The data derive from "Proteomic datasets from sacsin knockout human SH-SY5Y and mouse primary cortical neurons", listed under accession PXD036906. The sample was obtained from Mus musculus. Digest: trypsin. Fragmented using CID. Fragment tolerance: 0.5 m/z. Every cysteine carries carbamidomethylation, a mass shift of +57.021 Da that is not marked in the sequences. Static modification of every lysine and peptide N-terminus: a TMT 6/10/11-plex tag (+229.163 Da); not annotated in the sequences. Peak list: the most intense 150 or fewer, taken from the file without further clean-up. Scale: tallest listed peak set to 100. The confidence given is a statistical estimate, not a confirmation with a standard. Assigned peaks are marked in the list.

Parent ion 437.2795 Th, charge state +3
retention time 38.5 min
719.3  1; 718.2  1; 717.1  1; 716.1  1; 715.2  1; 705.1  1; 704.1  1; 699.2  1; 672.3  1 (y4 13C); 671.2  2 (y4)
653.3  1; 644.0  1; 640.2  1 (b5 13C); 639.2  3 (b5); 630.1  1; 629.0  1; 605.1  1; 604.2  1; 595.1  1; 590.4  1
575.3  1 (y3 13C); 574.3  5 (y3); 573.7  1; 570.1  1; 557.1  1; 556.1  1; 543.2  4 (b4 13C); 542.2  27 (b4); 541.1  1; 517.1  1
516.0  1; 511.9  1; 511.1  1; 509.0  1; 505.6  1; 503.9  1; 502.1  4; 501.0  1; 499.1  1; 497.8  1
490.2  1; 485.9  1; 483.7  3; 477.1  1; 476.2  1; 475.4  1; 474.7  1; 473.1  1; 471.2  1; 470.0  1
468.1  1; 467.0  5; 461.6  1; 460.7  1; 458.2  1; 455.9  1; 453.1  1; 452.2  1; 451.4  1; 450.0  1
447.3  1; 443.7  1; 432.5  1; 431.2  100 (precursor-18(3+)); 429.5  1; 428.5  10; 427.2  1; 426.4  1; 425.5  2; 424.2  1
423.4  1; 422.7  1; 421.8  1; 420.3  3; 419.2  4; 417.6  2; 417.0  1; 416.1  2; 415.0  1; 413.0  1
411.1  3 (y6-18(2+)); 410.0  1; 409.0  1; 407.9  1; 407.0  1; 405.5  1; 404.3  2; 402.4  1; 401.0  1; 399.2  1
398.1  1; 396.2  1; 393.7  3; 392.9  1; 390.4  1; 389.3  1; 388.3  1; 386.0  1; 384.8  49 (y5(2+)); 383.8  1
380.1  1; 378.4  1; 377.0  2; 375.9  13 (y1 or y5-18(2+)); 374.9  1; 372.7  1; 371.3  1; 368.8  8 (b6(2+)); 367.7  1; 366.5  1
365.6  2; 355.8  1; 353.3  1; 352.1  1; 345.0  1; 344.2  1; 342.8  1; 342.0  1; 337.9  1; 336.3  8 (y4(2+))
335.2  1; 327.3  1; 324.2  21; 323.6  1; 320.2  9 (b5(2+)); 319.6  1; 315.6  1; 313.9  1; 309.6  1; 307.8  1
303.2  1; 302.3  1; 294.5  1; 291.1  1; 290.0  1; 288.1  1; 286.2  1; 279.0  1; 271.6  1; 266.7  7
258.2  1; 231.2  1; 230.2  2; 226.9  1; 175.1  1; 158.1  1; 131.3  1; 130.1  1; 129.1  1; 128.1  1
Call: LGAAPPPTK 0.95
Calculated monoisotopic mass: 1308.8171 Da
Error: -0.3 ppm
Intensity explained: 64%
Protein: Vacuolar protein sorting-associated protein 18 homolog (Vps18, Q8R307)
Order taken from the database: L1-A4, P7-K9